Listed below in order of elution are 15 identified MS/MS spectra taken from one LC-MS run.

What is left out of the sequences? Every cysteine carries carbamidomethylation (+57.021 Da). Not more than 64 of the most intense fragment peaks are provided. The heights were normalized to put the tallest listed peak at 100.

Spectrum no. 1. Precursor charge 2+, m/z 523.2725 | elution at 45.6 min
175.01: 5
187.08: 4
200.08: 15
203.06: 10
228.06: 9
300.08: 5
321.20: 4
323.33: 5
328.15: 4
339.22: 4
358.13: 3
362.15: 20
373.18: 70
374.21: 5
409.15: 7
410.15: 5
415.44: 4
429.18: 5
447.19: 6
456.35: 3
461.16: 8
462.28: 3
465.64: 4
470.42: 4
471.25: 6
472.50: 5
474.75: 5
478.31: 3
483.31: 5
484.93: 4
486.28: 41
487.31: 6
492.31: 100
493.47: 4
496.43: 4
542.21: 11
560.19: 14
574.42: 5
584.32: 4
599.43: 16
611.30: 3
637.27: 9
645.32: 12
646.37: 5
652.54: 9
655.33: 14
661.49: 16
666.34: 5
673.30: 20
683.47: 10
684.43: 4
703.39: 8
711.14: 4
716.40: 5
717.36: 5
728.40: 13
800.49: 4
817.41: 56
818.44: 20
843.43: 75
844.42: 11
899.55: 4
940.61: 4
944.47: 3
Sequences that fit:
1. TTDELLPEK: 0.99
Calculated mass: 1044.5339 Da; Precursor error: -3.3 ppm; Taxon: Mesomycoplasma hyopneumoniae
Interpreted peaks: a2 = 175.01 | b2 = 203.06 | b3-H2O = 300.08 | y3 = 373.18 | y3 M+1 = 374.21 | b4-H2O = 429.18 | b4 = 447.19 | y4 = 486.28 | y4 M+1 = 487.31 | b5-H2O = 542.21 | b5 = 560.19 | y5 = 599.43 | a6 = 645.32 | b6-H2O = 655.33 | b6 = 673.30 | y6 = 728.40 | y7 = 843.43 | y7 M+1 = 844.42 | b8 = 899.55 | y8 = 944.47

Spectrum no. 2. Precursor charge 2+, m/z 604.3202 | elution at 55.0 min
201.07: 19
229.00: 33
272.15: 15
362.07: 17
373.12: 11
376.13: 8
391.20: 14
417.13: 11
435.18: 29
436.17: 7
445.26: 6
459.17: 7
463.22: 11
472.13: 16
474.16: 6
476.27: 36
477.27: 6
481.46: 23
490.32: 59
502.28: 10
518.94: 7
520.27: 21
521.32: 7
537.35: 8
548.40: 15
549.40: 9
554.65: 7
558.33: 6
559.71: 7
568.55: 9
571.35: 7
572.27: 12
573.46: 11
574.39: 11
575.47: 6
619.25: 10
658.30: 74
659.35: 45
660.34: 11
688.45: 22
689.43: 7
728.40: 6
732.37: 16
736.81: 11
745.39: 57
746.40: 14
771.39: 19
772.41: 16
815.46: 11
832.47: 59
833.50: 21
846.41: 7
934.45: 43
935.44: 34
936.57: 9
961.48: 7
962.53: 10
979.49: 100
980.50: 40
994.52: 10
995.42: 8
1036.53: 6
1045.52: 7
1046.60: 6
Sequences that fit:
1. VEFSGVINSQK: 0.99
Calculated mass: 1206.6245 Da; Precursor error: +1.2 ppm; Taxon: Mesomycoplasma hyopneumoniae
Interpreted peaks: a2 = 201.07 | b2 = 229.00 | y3 = 362.07 | y7 2+ = 373.12 | b3 = 376.13 | a4 = 435.18 | b4-H2O = 445.26 | y4-NH3 = 459.17 | b4 = 463.22 | y4 = 476.27 | y4 M+1 = 477.27 | y9 2+ = 490.32 | b5-H2O = 502.28 | b5 = 520.27 | b5 M+1 = 521.32 | y5-H2O = 571.35 | y5-NH3 = 572.27 | b6 = 619.25 | y6 = 688.45 | y6 M+1 = 689.43 | y7-NH3 = 728.40 | b7 = 732.37 | y7 = 745.39 | y7 M+1 = 746.40 | y8 = 832.47 | y8 M+1 = 833.50 | b8 = 846.41 | y9-H2O = 961.48 | y9 = 979.49 | y9 M+1 = 980.50

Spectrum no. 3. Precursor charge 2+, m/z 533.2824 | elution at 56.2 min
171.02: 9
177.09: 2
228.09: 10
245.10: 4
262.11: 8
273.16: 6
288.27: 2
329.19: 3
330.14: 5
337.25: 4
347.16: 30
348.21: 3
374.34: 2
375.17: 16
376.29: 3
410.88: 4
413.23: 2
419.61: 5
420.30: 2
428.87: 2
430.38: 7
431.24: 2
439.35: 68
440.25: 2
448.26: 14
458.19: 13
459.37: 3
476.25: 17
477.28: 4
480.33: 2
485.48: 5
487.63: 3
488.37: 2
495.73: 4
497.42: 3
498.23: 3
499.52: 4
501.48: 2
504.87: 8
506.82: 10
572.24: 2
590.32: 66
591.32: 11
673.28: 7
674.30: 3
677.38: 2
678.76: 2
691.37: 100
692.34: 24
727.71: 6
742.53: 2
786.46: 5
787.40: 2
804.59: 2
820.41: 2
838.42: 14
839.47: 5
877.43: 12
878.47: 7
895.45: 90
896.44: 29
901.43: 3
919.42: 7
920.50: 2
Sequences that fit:
1. GLGFTGGTIDK: 0.99
Calculated mass: 1064.5502 Da; Precursor error: +0.0 ppm; Taxon: Mesomycoplasma hyopneumoniae
Interpreted peaks: b2 = 171.02 | b3 = 228.09 | y2-NH3 = 245.10 | y2 = 262.11 | a4 = 347.16 | y3 or b4 = 375.17 | y9-H2O 2+ = 439.35 | y9 2+ or a5 = 448.26 | b5-H2O = 458.19 | b5-H2O M+1 = 459.37 | y4 or b5 = 476.25 | y6 = 590.32 | y6 M+1 = 591.32 | y7 = 691.37 | y7 M+1 = 692.34 | b9-H2O = 786.46 | b9-H2O M+1 = 787.40 | y8-H2O = 820.41 | y8 = 838.42 | y8 M+1 = 839.47 | y9-H2O = 877.43 | y9 = 895.45 | y9 M+1 = 896.44 | b10-H2O = 901.43 | b10 = 919.42 | b10 M+1 = 920.50

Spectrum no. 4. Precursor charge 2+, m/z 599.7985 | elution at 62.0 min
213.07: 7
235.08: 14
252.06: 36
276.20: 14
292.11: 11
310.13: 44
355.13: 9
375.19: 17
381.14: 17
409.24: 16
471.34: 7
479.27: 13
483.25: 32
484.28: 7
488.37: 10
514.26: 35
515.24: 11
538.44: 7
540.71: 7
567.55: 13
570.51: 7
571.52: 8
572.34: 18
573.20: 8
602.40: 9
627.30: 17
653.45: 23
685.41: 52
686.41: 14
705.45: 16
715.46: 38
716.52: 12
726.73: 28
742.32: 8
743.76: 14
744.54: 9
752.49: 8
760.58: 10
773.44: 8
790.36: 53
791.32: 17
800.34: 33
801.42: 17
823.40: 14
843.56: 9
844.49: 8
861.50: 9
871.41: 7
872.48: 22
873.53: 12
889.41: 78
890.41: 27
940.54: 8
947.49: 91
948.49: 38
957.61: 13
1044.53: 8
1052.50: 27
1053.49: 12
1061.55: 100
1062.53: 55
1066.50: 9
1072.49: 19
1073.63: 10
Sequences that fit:
1. HNFDLYVYK: 0.99
Calculated mass: 1197.5819 Da; Precursor error: +0.5 ppm; Taxon: Mesomycoplasma hyopneumoniae
Interpreted peaks: b2-NH3 = 235.08 | b2 = 252.06 | y2-H2O = 292.11 | y2 = 310.13 | b3-H2O = 381.14 | y3 = 409.24 | b4 = 514.26 | b4 M+1 = 515.24 | y4 = 572.34 | y4 M+1 = 573.20 | b5 = 627.30 | y5 = 685.41 | y5 M+1 = 686.41 | b6 = 790.36 | b6 M+1 = 791.32 | y6 = 800.34 | y6 M+1 = 801.42 | b7-H2O = 871.41 | b7-NH3 = 872.48 | b7-NH3 M+1 = 873.53 | b7 = 889.41 | b7 M+1 = 890.41 | y7 = 947.49 | y7 M+1 = 948.49 | y8-NH3 = 1044.53 | b8 = 1052.50 | b8 M+1 = 1053.49 | y8 = 1061.55 | y8 M+1 = 1062.53

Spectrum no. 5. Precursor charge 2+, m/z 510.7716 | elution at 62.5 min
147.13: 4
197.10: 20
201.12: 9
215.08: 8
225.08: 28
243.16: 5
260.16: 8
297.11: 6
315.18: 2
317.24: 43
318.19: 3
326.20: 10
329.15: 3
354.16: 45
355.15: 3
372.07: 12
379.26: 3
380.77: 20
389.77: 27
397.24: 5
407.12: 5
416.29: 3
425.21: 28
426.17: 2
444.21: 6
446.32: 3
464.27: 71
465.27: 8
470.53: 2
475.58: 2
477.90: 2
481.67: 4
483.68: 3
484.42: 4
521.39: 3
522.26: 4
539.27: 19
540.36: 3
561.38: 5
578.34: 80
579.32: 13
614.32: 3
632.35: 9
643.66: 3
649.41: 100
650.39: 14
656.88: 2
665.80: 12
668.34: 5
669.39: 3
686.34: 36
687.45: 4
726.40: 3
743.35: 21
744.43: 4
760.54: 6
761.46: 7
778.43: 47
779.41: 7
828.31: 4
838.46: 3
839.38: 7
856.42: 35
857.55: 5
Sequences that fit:
1. ELEANFGIK: 0.99
Calculated mass: 1019.5288 Da; Precursor error: -0.1 ppm; Taxon: Mesomycoplasma hyopneumoniae
Interpreted peaks: y1 = 147.13 | a2 = 215.08 | b2-H2O = 225.08 | y2 = 260.16 | y3 = 317.24 | b3-H2O = 354.16 | b3-H2O M+1 = 355.15 | b3 = 372.07 | y7-H2O 2+ = 380.77 | y7 2+ = 389.77 | b4-H2O = 425.21 | b4-H2O M+1 = 426.17 | y4 = 464.27 | y4 M+1 = 465.27 | b5-H2O = 539.27 | y5-NH3 = 561.38 | y5 = 578.34 | y5 M+1 = 579.32 | y6-NH3 = 632.35 | y6 = 649.41 | y6 M+1 = 650.39 | b6-H2O = 686.34 | b7-H2O = 743.35 | y7 = 778.43 | y7 M+1 = 779.41 | b8-H2O = 856.42

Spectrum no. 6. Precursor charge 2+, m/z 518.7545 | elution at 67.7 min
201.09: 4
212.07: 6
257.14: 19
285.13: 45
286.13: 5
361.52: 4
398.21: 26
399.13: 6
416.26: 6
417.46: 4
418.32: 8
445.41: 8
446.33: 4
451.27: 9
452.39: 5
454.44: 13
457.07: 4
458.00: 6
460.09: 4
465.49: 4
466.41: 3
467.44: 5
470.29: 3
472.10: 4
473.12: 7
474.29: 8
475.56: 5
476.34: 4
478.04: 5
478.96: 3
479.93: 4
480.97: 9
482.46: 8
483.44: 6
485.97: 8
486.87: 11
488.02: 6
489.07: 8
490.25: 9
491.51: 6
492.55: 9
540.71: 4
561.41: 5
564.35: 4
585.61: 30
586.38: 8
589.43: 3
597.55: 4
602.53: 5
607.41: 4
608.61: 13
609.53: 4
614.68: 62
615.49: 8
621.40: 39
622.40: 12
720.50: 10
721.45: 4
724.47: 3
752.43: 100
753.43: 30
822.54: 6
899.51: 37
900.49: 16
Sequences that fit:
1. HFMGLFRE: 0.99
Calculated mass: 1035.4960 Da; Precursor error: -1.5 ppm; Taxon: Mesomycoplasma hyopneumoniae
Interpreted peaks: a2 = 257.14 | b2 = 285.13 | b3-H2O = 398.21 | b3-H2O M+1 = 399.13 | b3 = 416.26 | b7 2+ = 445.41 | y3 = 451.27 | y4 = 564.35 | y5 = 621.40 | y5 M+1 = 622.40 | y6 = 752.43 | y6 M+1 = 753.43 | y7 = 899.51 | y7 M+1 = 900.49

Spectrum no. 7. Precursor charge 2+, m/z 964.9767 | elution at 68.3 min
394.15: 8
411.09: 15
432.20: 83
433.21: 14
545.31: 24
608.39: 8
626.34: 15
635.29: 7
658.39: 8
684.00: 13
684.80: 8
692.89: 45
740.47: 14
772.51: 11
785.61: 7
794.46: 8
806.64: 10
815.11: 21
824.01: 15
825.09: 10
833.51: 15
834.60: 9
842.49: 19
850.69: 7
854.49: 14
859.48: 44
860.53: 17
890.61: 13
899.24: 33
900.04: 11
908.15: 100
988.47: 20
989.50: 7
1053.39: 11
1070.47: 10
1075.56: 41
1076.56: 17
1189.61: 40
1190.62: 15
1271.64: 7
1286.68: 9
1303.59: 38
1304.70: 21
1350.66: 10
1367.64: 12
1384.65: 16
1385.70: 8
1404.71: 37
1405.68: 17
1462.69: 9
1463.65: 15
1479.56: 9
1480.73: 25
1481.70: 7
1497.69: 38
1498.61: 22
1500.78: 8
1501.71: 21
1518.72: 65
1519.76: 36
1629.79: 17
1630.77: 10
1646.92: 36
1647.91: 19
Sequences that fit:
1. NPAQNTNNSESNLIWVK: 0.99
Calculated mass: 1927.9388 Da; Precursor error: +0.0 ppm; Taxon: Mesomycoplasma hyopneumoniae
Interpreted peaks: b4-NH3 = 394.15 | b4 = 411.09 | y3 = 432.20 | y3 M+1 = 433.21 | y4 = 545.31 | b6-H2O = 608.39 | b6 = 626.34 | y5 = 658.39 | y6 = 772.51 | y14 2+ = 824.01 | y7-NH3 = 842.49 | b8 = 854.49 | y7 = 859.48 | y7 M+1 = 860.53 | y16 2+ = 908.15 | y8 = 988.47 | y8 M+1 = 989.50 | b10-NH3 = 1053.39 | b10 = 1070.47 | y9 = 1075.56 | y9 M+1 = 1076.56 | y10 = 1189.61 | y10 M+1 = 1190.62 | b12 = 1271.64 | y11-NH3 = 1286.68 | y11 = 1303.59 | y11 M+1 = 1304.70 | b13-NH3 = 1367.64 | b13 = 1384.65 | b13 M+1 = 1385.70 | y12 = 1404.71 | y12 M+1 = 1405.68 | b14-H2O = 1479.56 | b14-NH3 = 1480.73 | b14-NH3 M+1 = 1481.70 | b14 = 1497.69 | b14 M+1 = 1498.61 | y13-H2O = 1500.78 | y13-NH3 = 1501.71 | y13 = 1518.72 | y13 M+1 = 1519.76 | y14-NH3 = 1629.79 | y14-NH3 M+1 = 1630.77 | y14 = 1646.92 | y14 M+1 = 1647.91

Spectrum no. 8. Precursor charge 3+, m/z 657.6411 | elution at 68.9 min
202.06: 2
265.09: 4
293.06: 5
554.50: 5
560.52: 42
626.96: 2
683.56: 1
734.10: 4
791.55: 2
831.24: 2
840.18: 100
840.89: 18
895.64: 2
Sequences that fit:
1. YEPDTISSYHFLNQEK: 0.90
Calculated mass: 1969.9058 Da; Precursor error: -2.2 ppm; Taxon: Mesomycoplasma hyopneumoniae
Interpreted peaks: a2 = 265.09 | b2 = 293.06 | y14 3+ = 560.52 | y10 2+ = 626.96 | y12 2+ = 734.10 | y13 2+ = 791.55 | y14 2+ = 840.18

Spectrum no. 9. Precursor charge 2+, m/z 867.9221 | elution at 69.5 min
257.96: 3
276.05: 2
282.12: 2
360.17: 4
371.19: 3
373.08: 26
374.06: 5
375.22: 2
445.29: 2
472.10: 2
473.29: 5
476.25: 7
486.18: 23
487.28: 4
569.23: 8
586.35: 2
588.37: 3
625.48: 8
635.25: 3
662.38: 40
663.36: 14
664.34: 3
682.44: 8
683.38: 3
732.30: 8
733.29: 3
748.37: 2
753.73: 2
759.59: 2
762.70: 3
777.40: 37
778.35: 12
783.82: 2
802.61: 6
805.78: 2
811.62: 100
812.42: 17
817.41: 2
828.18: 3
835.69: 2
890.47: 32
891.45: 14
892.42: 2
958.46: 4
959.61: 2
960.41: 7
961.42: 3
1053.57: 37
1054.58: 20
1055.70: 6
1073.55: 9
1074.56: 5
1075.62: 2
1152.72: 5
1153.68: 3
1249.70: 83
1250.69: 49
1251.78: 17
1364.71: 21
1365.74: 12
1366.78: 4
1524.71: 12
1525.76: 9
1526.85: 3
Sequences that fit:
1. IPCDPVYIDGETISR: 0.99
Calculated mass: 1733.8294 Da; Precursor error: +0.1 ppm; Taxon: Mesomycoplasma hyopneumoniae
Interpreted peaks: b3 = 371.19 | y3 = 375.22 | y4 = 476.25 | b4 = 486.18 | b4 M+1 = 487.28 | y5-NH3 = 588.37 | y11 2+ = 625.48 | y6 = 662.38 | y6 M+1 = 663.36 | b6 = 682.44 | b6 M+1 = 683.38 | y7 = 777.40 | y7 M+1 = 778.35 | y14 2+ = 811.62 | y8 = 890.47 | y8 M+1 = 891.45 | b8 = 958.46 | b8 M+1 = 959.61 | y9 = 1053.57 | y9 M+1 = 1054.58 | b9 = 1073.55 | b9 M+1 = 1074.56 | y10 = 1152.72 | y10 M+1 = 1153.68 | y11 = 1249.70 | y11 M+1 = 1250.69 | y12 = 1364.71 | y12 M+1 = 1365.74 | y13 = 1524.71 | y13 M+1 = 1525.76

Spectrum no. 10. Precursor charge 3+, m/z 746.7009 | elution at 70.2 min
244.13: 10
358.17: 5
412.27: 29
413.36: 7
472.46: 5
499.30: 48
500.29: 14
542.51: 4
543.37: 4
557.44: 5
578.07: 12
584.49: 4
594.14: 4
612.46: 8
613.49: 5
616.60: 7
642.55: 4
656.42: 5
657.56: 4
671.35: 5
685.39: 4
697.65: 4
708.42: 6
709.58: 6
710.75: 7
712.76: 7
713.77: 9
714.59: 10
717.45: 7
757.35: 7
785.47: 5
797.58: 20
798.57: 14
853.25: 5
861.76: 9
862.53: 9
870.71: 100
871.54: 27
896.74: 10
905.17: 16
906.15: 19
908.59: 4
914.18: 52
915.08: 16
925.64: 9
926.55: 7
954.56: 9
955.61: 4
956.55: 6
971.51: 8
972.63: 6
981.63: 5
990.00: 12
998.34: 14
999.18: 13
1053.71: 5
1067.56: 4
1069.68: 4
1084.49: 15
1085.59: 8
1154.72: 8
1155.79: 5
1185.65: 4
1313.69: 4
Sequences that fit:
1. NQDAQNNWLTQQANLSPAPK: 0.99
Calculated mass: 2237.0825 Da; Precursor error: -0.7 ppm; Taxon: Mesomycoplasma hyopneumoniae
Interpreted peaks: y2 = 244.13 | b3 = 358.17 | y4 = 412.27 | y4 M+1 = 413.36 | y5 = 499.30 | y5 M+1 = 500.29 | b5 = 557.44 | y11 2+ = 578.07 | y6 = 612.46 | b6 = 671.35 | y7-H2O = 708.42 | b7 = 785.47 | y8 = 797.58 | b15 2+ = 870.71 | y16-H2O 2+ = 896.74 | y9-NH3 = 908.59 | b16 2+ = 914.18 | y9 = 925.64 | b8 = 971.51 | b8 M+1 = 972.63 | b18 2+ or y18 2+ = 998.34 | b9-NH3 = 1067.56 | b9 = 1084.49 | b9 M+1 = 1085.59 | y11 = 1154.72 | y11 M+1 = 1155.79 | b10 = 1185.65 | b11 = 1313.69

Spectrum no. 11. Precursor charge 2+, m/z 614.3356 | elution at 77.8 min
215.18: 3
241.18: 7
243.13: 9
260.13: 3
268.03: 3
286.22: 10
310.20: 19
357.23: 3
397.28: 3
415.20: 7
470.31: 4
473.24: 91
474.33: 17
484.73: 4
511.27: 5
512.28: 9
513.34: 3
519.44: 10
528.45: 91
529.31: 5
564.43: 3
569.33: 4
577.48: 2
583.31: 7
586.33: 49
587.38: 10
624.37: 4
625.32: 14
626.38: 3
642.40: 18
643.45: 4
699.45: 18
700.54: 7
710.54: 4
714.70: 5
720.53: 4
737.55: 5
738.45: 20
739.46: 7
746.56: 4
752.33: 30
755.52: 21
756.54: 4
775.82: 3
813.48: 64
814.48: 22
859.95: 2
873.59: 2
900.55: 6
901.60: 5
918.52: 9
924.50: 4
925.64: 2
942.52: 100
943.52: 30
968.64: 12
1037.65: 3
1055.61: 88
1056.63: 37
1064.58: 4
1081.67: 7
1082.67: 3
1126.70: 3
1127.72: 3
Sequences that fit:
1. TAIENLIYYK: 0.99
Calculated mass: 1226.6547 Da; Precursor error: +1.6 ppm; Taxon: Mesomycoplasma hyopneumoniae
Interpreted peaks: b3 = 286.22 | y2 = 310.20 | b4-H2O = 397.28 | b4 = 415.20 | y3 = 473.24 | y3 M+1 = 474.33 | b5-H2O = 511.27 | b5-NH3 = 512.28 | b5-NH3 M+1 = 513.34 | y8-H2O 2+ = 519.44 | y8 2+ = 528.45 | b5 = 529.31 | y4-NH3 = 569.33 | y4 = 586.33 | y4 M+1 = 587.38 | b6-H2O = 624.37 | b6-NH3 = 625.32 | b6-NH3 M+1 = 626.38 | b6 = 642.40 | b6 M+1 = 643.45 | y5 = 699.45 | y5 M+1 = 700.54 | b7-H2O = 737.55 | b7-NH3 = 738.45 | b7-NH3 M+1 = 739.46 | b7 = 755.52 | b7 M+1 = 756.54 | y6 = 813.48 | y6 M+1 = 814.48 | b8-H2O = 900.55 | b8 = 918.52 | y7-H2O = 924.50 | y7-H2O M+1 = 925.64 | y7 = 942.52 | y7 M+1 = 943.52 | y8-H2O = 1037.65 | y8 = 1055.61 | y8 M+1 = 1056.63 | b9-NH3 = 1064.58 | b9 = 1081.67 | b9 M+1 = 1082.67 | y9 = 1126.70 | y9 M+1 = 1127.72

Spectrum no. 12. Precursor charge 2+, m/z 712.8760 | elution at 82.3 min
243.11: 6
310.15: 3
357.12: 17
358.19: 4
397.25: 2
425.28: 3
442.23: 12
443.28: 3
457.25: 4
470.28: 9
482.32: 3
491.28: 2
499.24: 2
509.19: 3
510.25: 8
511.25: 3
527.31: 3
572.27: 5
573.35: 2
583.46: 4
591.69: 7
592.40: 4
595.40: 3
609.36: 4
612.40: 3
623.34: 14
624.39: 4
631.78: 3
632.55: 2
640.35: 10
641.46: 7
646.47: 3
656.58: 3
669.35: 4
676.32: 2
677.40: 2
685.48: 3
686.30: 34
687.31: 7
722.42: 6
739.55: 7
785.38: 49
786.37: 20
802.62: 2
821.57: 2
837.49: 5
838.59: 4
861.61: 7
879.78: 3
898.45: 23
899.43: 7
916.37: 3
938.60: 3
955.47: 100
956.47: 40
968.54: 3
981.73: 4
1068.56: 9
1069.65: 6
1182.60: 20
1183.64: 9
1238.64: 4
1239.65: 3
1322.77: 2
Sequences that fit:
1. IENIGLVNDFYK: 0.99
Calculated mass: 1423.7347 Da; Precursor error: +1.9 ppm; Taxon: Mesomycoplasma hyopneumoniae
Interpreted peaks: b2 = 243.11 | y2 = 310.15 | b3 = 357.12 | b3 M+1 = 358.19 | a4 = 442.23 | y3 = 457.25 | b4 = 470.28 | a5 = 499.24 | b5-H2O = 509.19 | b5-NH3 = 510.25 | b5-NH3 M+1 = 511.25 | b5 = 527.31 | y4 = 572.27 | y4 M+1 = 573.35 | a6 = 612.40 | b6-NH3 = 623.34 | b6-NH3 M+1 = 624.39 | b6 = 640.35 | y5-NH3 = 669.35 | y5 = 686.30 | y5 M+1 = 687.31 | b7-NH3 = 722.42 | b7 = 739.55 | y6 = 785.38 | y6 M+1 = 786.37 | y7 = 898.45 | y7 M+1 = 899.43 | y8 = 955.47 | y8 M+1 = 956.47 | b9 = 968.54 | y9 = 1068.56 | y9 M+1 = 1069.65 | y10 = 1182.60 | y10 M+1 = 1183.64

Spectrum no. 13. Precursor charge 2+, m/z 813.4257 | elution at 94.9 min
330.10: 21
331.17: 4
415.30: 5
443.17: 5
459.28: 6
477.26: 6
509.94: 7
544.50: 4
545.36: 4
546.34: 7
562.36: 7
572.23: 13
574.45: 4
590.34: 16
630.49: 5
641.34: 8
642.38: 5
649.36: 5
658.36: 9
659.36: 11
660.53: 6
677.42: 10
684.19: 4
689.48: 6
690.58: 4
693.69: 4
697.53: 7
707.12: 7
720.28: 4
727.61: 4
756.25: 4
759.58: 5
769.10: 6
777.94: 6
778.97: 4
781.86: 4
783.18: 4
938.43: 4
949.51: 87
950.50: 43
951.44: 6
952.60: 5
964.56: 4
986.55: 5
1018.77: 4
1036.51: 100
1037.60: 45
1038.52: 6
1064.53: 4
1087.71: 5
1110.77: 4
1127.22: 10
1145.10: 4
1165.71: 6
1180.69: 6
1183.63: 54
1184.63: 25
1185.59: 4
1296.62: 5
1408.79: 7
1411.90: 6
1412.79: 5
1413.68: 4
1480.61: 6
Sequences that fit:
1. TLDIFSPYDGSVLAK: 0.99
Calculated mass: 1624.8348 Da; Precursor error: +1.2 ppm; Taxon: Mesomycoplasma hyopneumoniae
Interpreted peaks: b3 = 330.10 | a4 = 415.30 | b4 = 443.17 | a5 = 562.36 | b5-H2O = 572.23 | y6 = 574.45 | b5 = 590.34 | a6 = 649.36 | b6-H2O = 659.36 | b6-H2O M+1 = 660.53 | b6 = 677.42 | y7 = 689.48 | y9 = 949.51 | y9 M+1 = 950.50 | y10 = 1036.51 | y10 M+1 = 1037.60 | y11-H2O = 1165.71 | y11 = 1183.63 | y11 M+1 = 1184.63 | y12 = 1296.62 | b13 = 1408.79 | y13 = 1411.90 | y13 M+1 = 1412.79

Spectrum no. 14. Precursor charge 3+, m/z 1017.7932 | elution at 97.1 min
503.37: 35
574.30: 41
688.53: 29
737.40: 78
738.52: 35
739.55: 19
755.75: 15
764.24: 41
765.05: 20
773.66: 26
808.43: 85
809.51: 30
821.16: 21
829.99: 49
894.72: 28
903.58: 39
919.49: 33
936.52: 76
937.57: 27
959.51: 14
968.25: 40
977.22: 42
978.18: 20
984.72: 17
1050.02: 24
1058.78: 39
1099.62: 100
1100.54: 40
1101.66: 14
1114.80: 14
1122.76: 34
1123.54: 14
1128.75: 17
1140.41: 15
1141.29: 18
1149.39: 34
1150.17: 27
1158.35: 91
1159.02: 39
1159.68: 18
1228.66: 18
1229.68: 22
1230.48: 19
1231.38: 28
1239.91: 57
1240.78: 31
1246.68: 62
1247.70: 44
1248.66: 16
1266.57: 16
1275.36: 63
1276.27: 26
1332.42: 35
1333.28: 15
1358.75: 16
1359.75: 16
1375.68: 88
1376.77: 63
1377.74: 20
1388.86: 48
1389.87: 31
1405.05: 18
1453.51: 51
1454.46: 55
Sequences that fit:
1. NEGFDSTHNPEFTSIEFYQAYANLEK: 0.99
Calculated mass: 3050.3570 Da; Precursor error: +0.2 ppm; Taxon: Mesomycoplasma hyopneumoniae
Interpreted peaks: y4 = 503.37 | y5 = 574.30 | b12 2+ or y11 2+ = 688.53 | y6 = 737.40 | y6 M+1 = 738.52 | y7 = 808.43 | y7 M+1 = 809.51 | b16 2+ = 903.58 | y8 = 936.52 | y8 M+1 = 937.57 | y16 2+ or b17 2+ = 977.22 | b18 2+ = 1058.78 | y9 = 1099.62 | y9 M+1 = 1100.54 | b19 2+ = 1122.76 | b20 2+ = 1158.35 | y10-H2O or b11 = 1228.66 | y10-NH3 = 1229.68 | b21 2+ = 1239.91 | y10 = 1246.68 | y10 M+1 = 1247.70 | b22 2+ = 1275.36 | b23 2+ = 1332.42 | y11 = 1375.68 | y11 M+1 = 1376.77 | b24 2+ = 1388.86 | y24 2+ = 1405.05 | b25 2+ = 1453.51

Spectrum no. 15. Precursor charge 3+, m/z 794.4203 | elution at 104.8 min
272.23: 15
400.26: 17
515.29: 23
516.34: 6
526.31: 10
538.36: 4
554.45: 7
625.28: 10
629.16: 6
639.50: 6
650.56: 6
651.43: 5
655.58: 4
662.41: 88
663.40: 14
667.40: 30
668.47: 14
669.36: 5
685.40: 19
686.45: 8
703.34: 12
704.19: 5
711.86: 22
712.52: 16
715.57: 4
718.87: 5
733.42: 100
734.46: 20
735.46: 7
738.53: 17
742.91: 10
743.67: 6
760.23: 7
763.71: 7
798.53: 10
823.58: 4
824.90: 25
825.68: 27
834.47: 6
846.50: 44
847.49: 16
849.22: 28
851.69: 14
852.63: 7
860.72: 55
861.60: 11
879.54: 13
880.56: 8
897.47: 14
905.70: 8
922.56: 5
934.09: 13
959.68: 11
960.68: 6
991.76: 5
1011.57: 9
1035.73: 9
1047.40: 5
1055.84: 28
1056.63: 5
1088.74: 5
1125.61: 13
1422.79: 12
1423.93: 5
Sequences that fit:
1. ETINNILVNNPAEILAFDQPR: 0.99
Calculated mass: 2380.2387 Da; Precursor error: +0.2 ppm; Taxon: Mesomycoplasma hyopneumoniae
Interpreted peaks: y2 = 272.23 | y3 = 400.26 | y4 = 515.29 | y4 M+1 = 516.34 | y11 2+ = 629.16 | y5 = 662.41 | y5 M+1 = 663.40 | b6-H2O = 667.40 | b6-H2O M+1 = 668.47 | b6 = 685.40 | b6 M+1 = 686.45 | b13 2+ = 711.86 | y6 = 733.42 | y6 M+1 = 734.46 | y13 2+ = 742.91 | b7 = 798.53 | b15 2+ = 824.90 | y7 = 846.50 | y7 M+1 = 847.49 | y15 2+ = 849.22 | b16-H2O 2+ = 851.69 | b16 2+ = 860.72 | b8-H2O = 879.54 | b8 = 897.47 | y16 2+ = 905.70 | b17 2+ = 934.09 | y8 = 959.68 | y8 M+1 = 960.68 | b18 2+ = 991.76 | b9 = 1011.57 | b19 2+ = 1055.84 | y9 = 1088.74 | b10 = 1125.61 | b13 = 1422.79 | b13 M+1 = 1423.93

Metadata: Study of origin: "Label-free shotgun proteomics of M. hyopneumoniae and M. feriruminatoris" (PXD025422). Species in the dataset: Mesomycoplasma hyopneumoniae 232 and Mycoplasma feriruminatoris. Whole-proteome label-free shotgun comparison of a slow-growing mycoplasma (M. hyopneumoniae) and a fast-growing one (M. feriruminatoris) to study proteome features linked to growth rate. Cells of each species were grown in their own medium, lysed with urea or SDS buffer, with two biological replicates per condition and species. Recorded for this sample: strain: 232; material: cells; medium: Hayflick medium without glucose with 0.5% sodium pyruvate; time: 48 h growth. The digesting enzyme was trypsin. Fragmentation was carried out by CID, with LTQ Orbitrap Velos as the instrument. Fragments were measured at unit resolution, so match them within 0.5 m/z.